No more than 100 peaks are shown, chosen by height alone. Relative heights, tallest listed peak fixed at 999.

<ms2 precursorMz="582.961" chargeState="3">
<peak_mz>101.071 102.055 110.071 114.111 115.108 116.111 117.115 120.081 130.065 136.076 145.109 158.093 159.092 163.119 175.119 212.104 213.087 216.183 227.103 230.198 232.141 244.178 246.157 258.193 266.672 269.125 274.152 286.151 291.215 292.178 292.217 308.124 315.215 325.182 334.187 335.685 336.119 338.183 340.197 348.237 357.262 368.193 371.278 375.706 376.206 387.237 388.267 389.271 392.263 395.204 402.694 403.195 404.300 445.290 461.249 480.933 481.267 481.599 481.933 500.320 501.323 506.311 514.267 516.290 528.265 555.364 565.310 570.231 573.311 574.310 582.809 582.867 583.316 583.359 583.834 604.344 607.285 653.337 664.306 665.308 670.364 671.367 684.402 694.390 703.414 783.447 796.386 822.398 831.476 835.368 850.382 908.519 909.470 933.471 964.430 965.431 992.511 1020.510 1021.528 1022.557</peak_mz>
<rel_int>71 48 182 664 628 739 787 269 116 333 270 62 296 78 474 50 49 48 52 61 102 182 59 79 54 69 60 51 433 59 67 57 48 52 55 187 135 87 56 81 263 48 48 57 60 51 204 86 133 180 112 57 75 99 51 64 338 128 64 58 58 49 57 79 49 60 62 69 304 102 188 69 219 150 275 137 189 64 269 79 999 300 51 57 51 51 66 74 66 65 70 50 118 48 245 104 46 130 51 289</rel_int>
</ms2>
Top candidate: [+144.1021]-SYPDGWNLPGGGVQR
Probability correct: 0.99
Other candidates: none close
Modifications: an iTRAQ 4-plex tag on the N-terminus
Formula: C75[13C]3H115N22[15N]O23
Share of listed intensity explained: 53%
Bond coverage: 10 of 14
Source protein: Glutamate carboxypeptidase 2 (Folh1, O35409)
Species: Mus musculus
Measured neutral mass: 1745.861 Da
Residues the ladder does not order: P3-D4, G11-Q14
Marked peaks:
175.119: y(1)
516.290: y(5)
573.311: y(6)
670.364: y(7)
335.685: y(7)++
783.447: y(8)
232.141: b(1)
395.204: b(2)
607.285: b(4)
664.306: b(5)
850.382: b(6)
964.430: b(7)
158.093: y(1)-NH3
286.151: y(2)-NH3
653.337: y(7)-NH3
212.104: int(PGG)
269.125: int(PGGG)
368.193: int(PGGGV)
570.231: int(PDGWN)
101.071: imm Q
136.076: imm Y
159.092: imm W
145.109: tag ion
114.111: tag reporter
115.108: tag reporter
116.111: tag reporter
117.115: tag reporter
574.310: y(6) iso1
665.308: b(5) iso1
671.367: y(7) iso1
965.431: b(7) iso1

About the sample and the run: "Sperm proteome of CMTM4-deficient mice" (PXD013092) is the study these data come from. Sample from Mus musculus. Sample details: material: sperm; itraq mix: Cmtm4 knockout and wild type. The digest was prepared with trypsin. The instrument used was Q Exactive.